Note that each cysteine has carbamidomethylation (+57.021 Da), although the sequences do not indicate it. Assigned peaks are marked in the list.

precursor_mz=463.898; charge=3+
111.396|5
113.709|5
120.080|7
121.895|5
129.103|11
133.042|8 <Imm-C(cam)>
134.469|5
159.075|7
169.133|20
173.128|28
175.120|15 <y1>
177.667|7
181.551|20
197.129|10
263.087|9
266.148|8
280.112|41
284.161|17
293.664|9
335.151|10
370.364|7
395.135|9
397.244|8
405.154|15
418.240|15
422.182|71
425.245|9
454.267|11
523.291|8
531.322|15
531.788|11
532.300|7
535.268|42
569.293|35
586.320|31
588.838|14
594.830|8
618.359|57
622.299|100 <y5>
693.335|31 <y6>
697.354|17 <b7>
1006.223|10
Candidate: EAPTQGLACVSTR
Confidence: 75%
Other contenders: QDGLSPKEISCR (prob. 10%)
More than one peptide fits the precursor and some of the fragments.
Measured neutral mass: 1388.672 Da

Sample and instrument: Taxon: Homo sapiens. Conditions of this sample: strain: HAP1; material: cells; genotype: ADO knockout, transfected with JUNB-FLAG plasmid; health: chronic myelogenous leukemia derived cell line; treatment: non-targeting control siRNA; dose: 25 nM siRNA; medium: IMDM; extract: JUNB-FLAG immunoprecipitation (Flag-Trap), Arg-C digest. Fragmentation was carried out by HCD, with Orbitrap Eclipse as the instrument.